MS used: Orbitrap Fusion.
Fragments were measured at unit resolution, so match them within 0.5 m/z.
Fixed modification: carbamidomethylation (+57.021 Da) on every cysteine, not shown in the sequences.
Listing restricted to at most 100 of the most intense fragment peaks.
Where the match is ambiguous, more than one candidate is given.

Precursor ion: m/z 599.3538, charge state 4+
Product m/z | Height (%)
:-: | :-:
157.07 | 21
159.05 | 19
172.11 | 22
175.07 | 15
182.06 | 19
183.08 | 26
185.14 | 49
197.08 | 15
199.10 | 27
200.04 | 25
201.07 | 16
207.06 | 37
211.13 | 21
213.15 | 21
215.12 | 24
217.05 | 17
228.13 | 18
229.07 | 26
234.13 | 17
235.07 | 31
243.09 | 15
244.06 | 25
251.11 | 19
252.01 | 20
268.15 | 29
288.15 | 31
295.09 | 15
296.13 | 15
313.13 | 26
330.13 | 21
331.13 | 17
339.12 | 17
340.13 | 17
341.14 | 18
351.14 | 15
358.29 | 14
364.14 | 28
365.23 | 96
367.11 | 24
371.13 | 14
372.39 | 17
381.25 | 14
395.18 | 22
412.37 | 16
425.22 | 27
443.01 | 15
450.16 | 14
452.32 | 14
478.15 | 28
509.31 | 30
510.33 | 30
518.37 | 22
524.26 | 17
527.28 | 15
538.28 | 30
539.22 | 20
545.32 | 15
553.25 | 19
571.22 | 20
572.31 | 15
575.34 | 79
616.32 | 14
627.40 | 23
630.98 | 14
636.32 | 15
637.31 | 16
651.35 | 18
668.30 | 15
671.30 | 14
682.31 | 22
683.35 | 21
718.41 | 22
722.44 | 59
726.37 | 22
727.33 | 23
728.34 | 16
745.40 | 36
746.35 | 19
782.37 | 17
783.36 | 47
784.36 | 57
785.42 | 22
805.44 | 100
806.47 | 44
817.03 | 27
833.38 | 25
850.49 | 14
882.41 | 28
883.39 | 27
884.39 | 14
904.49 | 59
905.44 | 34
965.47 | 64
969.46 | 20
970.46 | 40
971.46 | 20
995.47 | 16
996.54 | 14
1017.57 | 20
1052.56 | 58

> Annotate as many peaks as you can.
172.11 a2 | 268.15 y2 | 295.09 b3-H2O | 313.13 b3 | 381.25 y3 | 509.31 y9 2+ or b5-H2O | 518.37 y4 | 527.28 b5 | 718.41 y6 | 805.44 y7 | 806.47 y7 iso1 | 817.03 y16 2+ | 882.41 b18 2+ | 904.49 y8 | 905.44 y8 iso1 | 1017.57 y9

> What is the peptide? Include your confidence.
1) QAIVDK[Label:13C(6)15N(2)]VPSVSSSALVSSLHLLK[Label:13C(6)15N(2)] | very high

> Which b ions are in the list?
b3, b5 and b18.

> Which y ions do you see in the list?
y2, y3, y4, y6, y7, y8, y9 and y16.

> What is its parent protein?
Coatomer subunit gamma-1 (COPG1, Q9Y678), residues 146 to 168.